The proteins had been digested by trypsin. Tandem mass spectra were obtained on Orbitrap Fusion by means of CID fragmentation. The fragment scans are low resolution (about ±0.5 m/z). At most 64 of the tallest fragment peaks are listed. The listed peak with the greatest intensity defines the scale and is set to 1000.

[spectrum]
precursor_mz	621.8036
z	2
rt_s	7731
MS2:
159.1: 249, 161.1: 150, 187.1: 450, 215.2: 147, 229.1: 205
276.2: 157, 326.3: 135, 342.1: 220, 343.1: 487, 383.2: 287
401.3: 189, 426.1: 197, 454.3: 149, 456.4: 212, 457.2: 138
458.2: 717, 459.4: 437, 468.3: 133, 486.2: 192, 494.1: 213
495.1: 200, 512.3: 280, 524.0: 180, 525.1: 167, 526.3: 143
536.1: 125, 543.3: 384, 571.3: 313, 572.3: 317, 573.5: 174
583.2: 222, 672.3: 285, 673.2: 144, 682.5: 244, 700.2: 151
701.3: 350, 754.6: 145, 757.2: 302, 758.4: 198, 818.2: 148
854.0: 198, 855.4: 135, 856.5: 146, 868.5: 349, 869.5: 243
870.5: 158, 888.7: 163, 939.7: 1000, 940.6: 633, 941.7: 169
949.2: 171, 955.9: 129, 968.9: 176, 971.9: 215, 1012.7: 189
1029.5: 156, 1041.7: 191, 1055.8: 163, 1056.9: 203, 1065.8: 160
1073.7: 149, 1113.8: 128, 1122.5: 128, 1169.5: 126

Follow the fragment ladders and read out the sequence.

In neutral form, the 2+ precursor at m/z 621.8036 has a mass of 1241.593 Da.

y ions in order from the C-terminus, measured from water plus a proton (19.018):
y2 161.1: +142.1 = possibly A + A
y3 276.2: +115.1 = D
y5 486.2: +210.0 = possibly L/I + P
y6 543.3: +57.1 = G
y7 672.3: +129.0 = E
How far from the last y ion to MH+? 570.3 = an unassigned stretch

b ions, from the N-terminus, starting at a proton (1.007):
b2 215.2: +214.2 = possibly D + V, or L/I + T
b3 401.3: +186.1 = W
b4 458.2: +56.9 = G
b5 571.3: +113.1 = L/I
b6 700.2: +128.9 = E
b7 757.2: +57.0 = G

Result: (214.2 Da)WGLEG(210.0 Da)D(142.1 Da), incomplete where a mass is shown. Leu and Ile weigh the same, so both are written L.

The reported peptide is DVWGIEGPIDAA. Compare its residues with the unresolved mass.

DV accounts for the 214.2 gap (calc. 214.095).
PI accounts for the 210.0 gap (calc. 210.137).
AA accounts for the 142.1 gap (calc. 142.074).
Calculated mass 1241.593 Da; observed 1241.593 Da.

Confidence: near certain
Identified fragments:
ion	m/z
immonium W	159.1
y2	161.1
a2	187.1
b2	215.2
y3	276.2
b3-H2O	383.2
b3	401.3
b4	458.2
y5	486.2
y6	543.3
b5	571.3
y7	672.3
y7 M+1	673.2
b6	700.2
b7	757.2